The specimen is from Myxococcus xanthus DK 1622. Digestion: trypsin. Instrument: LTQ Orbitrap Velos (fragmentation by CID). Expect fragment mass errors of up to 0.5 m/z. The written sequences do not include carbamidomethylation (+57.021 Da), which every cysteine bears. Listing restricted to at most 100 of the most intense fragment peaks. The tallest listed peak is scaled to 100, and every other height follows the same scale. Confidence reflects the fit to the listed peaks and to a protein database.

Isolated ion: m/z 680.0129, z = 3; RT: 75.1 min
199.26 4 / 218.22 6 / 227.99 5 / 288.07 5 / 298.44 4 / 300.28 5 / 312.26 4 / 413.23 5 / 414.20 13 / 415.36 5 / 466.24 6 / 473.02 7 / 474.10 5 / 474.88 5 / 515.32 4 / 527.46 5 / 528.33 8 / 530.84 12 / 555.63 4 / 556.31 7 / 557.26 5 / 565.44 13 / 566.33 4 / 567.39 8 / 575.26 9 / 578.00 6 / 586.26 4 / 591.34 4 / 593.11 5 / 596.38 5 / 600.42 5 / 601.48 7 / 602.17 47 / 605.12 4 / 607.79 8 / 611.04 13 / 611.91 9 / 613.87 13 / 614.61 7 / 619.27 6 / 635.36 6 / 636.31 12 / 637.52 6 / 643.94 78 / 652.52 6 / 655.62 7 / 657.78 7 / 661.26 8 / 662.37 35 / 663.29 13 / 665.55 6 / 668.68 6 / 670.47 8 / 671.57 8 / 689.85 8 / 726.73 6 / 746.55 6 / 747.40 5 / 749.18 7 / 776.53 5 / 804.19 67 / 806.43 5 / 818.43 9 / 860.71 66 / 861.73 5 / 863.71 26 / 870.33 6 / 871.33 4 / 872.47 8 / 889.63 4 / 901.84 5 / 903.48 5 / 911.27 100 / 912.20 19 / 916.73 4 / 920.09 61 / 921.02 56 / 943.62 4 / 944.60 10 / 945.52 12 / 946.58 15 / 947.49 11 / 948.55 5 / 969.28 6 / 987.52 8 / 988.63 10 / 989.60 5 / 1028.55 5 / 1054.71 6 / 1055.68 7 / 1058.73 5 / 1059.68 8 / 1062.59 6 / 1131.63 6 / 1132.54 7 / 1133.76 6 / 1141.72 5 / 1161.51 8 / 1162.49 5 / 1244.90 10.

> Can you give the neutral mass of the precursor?
That works out to 2037.017 Da: (m/z − 1.00728) × 3.

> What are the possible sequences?
GCTLDDGVAAEAIHLTPAVK 99%

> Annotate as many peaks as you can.
y18++ 911.27
y16++ 804.19
y17++ 860.71
b6 662.37
b19++ 946.58
y4 or b4-H2O 414.20
y12++ 611.04
b6 isotope 663.29
b8 818.43
y11++ 575.26
y18+++ 607.79
y15++ 746.55
b2 218.22
y5 515.32

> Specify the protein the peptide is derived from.
Alpha-2-macroglobulin (MXAN_2417, Q1D9N6), residues 332 to 351.

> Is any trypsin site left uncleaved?
The peptide contains none.